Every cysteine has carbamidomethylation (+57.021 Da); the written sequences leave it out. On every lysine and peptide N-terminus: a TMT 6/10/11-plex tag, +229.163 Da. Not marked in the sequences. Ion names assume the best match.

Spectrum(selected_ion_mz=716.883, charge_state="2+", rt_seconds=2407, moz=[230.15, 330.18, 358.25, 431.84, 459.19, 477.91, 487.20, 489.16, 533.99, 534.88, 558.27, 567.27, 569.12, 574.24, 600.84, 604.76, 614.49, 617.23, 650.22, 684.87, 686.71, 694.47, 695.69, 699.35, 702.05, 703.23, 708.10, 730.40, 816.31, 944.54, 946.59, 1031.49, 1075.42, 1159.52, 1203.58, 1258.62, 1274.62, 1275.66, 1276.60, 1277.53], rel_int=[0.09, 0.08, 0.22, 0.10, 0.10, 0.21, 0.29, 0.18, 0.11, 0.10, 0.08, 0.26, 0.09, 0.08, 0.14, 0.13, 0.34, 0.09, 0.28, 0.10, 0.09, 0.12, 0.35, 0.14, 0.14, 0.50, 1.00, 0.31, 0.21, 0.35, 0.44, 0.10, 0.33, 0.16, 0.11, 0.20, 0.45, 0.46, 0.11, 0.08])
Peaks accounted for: 330.18 = a1; 358.25 = b1; 459.19 = a2; 487.20 = b2; 489.16 = y4; 574.24 = b3; 617.23 = y5; 703.23 = b4; 708.10 = parent-H2O(2+); 730.40 = y6; 816.31 = b5; 944.54 = b6; 946.59 = y8; 1031.49 = b7; 1075.42 = y9; 1159.52 = b8; 1258.62 = b9
Possible peptides:
- QQ(+0.98)SELQSQVR [0.99]
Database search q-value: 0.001
Source protein: LIM and SH3 domain protein 1 (LASP1, Q14847)
Organism: Homo sapiens

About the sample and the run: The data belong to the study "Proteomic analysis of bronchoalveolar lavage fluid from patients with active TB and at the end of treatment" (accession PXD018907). Organism(s): Homo sapiens. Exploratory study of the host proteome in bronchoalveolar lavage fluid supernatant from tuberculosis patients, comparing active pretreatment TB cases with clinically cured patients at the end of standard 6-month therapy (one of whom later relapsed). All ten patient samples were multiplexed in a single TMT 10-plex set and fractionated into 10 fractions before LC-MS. Protein digestion was performed with trypsin. The instrument was Orbitrap Fusion Lumos, and the fragmentation method was CID. The fragment scans are low resolution (about ±0.5 m/z).